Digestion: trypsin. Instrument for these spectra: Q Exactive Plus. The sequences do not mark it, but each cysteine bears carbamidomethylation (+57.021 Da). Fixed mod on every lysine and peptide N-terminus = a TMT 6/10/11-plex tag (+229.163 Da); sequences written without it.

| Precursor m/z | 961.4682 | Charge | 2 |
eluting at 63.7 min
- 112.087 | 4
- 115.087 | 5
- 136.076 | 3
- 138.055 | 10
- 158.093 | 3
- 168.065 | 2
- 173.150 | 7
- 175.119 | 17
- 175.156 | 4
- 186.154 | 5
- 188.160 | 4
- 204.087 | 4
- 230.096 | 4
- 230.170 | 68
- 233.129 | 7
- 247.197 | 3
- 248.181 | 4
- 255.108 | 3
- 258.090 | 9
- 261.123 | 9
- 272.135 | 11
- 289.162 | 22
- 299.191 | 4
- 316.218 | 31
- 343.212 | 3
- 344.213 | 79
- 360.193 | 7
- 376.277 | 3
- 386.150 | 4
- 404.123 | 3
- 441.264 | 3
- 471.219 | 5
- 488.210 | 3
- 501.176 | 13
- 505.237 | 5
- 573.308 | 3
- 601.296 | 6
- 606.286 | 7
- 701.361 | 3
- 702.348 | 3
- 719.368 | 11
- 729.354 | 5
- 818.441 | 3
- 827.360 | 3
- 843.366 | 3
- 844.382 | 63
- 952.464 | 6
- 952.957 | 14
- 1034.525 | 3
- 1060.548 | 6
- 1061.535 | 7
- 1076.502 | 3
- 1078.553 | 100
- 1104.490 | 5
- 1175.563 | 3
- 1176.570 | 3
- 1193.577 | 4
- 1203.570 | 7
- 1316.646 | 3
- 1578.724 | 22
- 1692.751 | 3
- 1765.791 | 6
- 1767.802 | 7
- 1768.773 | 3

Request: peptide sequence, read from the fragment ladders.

The precursor sits at m/z 961.4682 with charge 2+, so the neutral mass is 1920.922 Da.

y series, reading in from the C-terminus, initial value water plus a proton (19.018):
y1 175.119: +156.101 = R
y2 289.162: +114.043 = N
y4 505.237: +216.075 = a gap that could be D + T, or E + S
y5 606.286: +101.049 = T
y6 719.368: +113.082 = L/I
y7 818.441: +99.073 = V
y9 1078.553: +260.112 = a gap that could be L/I + M(+15.99), or P + Y
y10 1193.577: +115.024 = D
y? 1578.724: +385.147 = unidentified residues
MH+ - last y ion: 343.21 = N with the terminal +229.16

Stepping through the b ions from the N-terminus, beginning from a proton (1.007):
b1 344.213: +343.206 = N with the terminal +229.16
b2 441.264: +97.051 = P
b3 601.296: +160.032 = C(+57.02)
b4 729.354: +128.058 = Q
b5 844.382: +115.028 = D
b7 1104.490: +260.108 = a gap that could be L/I + M(+15.99), or P + Y
b8 1203.570: +99.080 = V
b9 1316.646: +113.076 = L/I

Partial sequence: NPCQD[260.108 Da]VLT[216.075 Da]NR. L = Leu or Ile.

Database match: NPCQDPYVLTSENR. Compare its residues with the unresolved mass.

260.108 = PY (calculated 260.116)
216.075 = SE (calculated 216.075)
Its calculated mass is 1920.920 Da, and the precursor gives 1920.922.

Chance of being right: 0.99
Ion assignments:
y9 1078.553
b1 344.213
cleaved tag 230.170
b5 844.382
a1 316.218
y2 289.162
y13 1578.724
y1 175.119
parent-NH3++ 952.957
internal PCQD 501.176
y6 719.368
y2-NH3 272.135
internal PY 261.123
internal PC 258.090
internal PY-CO 233.129
b8 1203.570
internal PYV 360.193
y5 606.286
y9-NH3 1061.535
b3 601.296
parent-H2O++ 952.464
y9-H2O 1060.548
b7 1104.490
b4 729.354
y4 505.237
R-NH3 immonium 112.087
y10 1193.577
internal PC-CO 230.096
internal PCQ 386.150
a3 573.308
b9 1316.646
b5-NH3 827.360
y7 818.441
internal CQD 404.123
y10-H2O isotope 1176.570
Y immonium 136.076
y6-H2O 701.361
a7 1076.502
y6-NH3 702.348
y4-NH3 488.210
y10-H2O 1175.563
y1-NH3 158.093
b2 441.264